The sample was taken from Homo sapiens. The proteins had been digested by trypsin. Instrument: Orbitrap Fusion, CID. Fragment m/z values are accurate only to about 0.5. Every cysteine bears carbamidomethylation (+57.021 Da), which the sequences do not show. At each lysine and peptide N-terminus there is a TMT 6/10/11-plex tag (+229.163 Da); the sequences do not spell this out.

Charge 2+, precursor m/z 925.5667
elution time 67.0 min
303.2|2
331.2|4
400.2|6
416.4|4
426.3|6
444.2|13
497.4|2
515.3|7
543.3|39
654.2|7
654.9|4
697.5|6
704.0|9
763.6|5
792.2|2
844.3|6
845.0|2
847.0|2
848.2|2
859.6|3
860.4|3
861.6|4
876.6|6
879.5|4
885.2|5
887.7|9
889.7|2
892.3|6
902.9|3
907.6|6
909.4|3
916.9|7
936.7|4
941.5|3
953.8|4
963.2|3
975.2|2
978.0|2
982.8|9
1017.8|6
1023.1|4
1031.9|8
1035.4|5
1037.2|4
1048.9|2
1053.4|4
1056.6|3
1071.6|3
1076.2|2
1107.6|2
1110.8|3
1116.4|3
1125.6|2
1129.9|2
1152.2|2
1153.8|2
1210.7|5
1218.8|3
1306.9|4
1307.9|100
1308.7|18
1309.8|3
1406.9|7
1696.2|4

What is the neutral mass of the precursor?
Take the m/z, subtract 1.00728, multiply what remains by 2, and you get 1849.119 Da.

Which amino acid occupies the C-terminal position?
K = lysine.

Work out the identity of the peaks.
1307.9 [y11] | 543.3 [b3] | 1308.7 [y11+i] | 444.2 [b2] | 704.0 [y12²⁺] | 1406.9 [y12] | 515.3 [a3] | 426.3 [b2-H2O] | 697.5 [b5] | 1035.4 [b9] | 1210.7 [y10] | 331.2 [b1] | 416.4 [a2] | 941.5 [y7-H2O] | 1056.6 [y8] | 1153.8 [y9] | 303.2 [a1]

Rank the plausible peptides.
TLVPGPPGSSRPVK
Chance of being right: 99%
Competing matches: n/a

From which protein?
Peptidyl-prolyl cis-trans isomerase FKBP8 (FKBP8, Q14318), residues 106 to 119.

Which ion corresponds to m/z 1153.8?
The peak at m/z 1153.8 is the ion y9, which here means the last 9 residues (PPGSSRPVK), charge 1+.

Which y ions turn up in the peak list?
y8, y9, y10, y11 and y12.